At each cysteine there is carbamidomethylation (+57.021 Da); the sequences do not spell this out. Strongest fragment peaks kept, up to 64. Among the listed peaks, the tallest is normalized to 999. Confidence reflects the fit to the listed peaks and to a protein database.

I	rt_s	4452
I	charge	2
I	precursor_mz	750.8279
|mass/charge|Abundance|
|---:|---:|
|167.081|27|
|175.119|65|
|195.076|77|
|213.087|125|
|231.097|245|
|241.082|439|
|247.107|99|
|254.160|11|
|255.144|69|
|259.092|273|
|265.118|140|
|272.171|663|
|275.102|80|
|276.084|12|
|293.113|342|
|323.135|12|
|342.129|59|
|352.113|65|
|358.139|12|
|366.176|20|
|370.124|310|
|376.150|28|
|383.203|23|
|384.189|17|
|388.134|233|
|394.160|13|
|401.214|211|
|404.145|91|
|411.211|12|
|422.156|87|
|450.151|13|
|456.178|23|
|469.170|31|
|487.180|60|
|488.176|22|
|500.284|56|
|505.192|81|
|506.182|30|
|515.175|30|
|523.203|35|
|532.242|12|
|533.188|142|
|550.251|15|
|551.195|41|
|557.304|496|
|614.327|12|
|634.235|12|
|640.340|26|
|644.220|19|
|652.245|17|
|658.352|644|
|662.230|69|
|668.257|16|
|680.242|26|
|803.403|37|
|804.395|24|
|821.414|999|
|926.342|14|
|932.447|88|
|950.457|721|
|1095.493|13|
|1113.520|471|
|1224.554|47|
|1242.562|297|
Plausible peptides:
* EEEYEYTGVEPR (confidence 0.99)
PTMs: none
Theoretical neutral mass: 1499.6416 Da
Mass error: -0.2 ppm
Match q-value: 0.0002
From protein: citrate synthase (unknown stereospecificity) (gltA, O66541)
Residues: 239-250
Protein's organism: Aquifex aeolicus
Cleavage: one end was not made by the enzyme
Peak assignments:
821.41	y7
950.46	y8
272.17	y2
658.35	y6
557.30	y5
1113.52	y9
241.08	b2-H2O
293.11	int(EY)
370.12	b3-H2O
1242.56	y10
259.09	b2
231.10	a2
388.13	b3
401.21	y3
533.19	b4-H2O
265.12	int(YT)
247.11	int(YT-H2O)
404.15	int(EEY-H2O)
932.45	y8-H2O
422.16	int(EEY)
275.10	int(EY-H2O)
662.23	b5-H2O
255.14	y2-NH3
175.12	y1
500.28	y4
1224.55	y10-H2O
551.20	b4
803.40	y7-H2O
523.20	a4
376.15	int(EYT-H2O)
640.34	y6-H2O
680.24	b5
804.40	y7-NH3
383.20	y3-H2O
456.18	int(YEY)
384.19	y3-NH3
652.25	a5
926.34	b7-H2O
394.16	int(EYT)
411.21	y7++
254.16	y2-H2O

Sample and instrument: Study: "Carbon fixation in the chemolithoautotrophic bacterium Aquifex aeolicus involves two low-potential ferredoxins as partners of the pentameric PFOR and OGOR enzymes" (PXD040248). Source species: Aquifex aeolicus. Sample conditions: strain: VF5; material: cells; medium: SME mineral medium with thiosulfate under H2/CO2; time: late exponential phase; extract: total protein extract (5% SDS), S-Trap digestion. The peptides come from proteins digested with trypsin. Fragmentation by HCD; spectra measured on Q Exactive.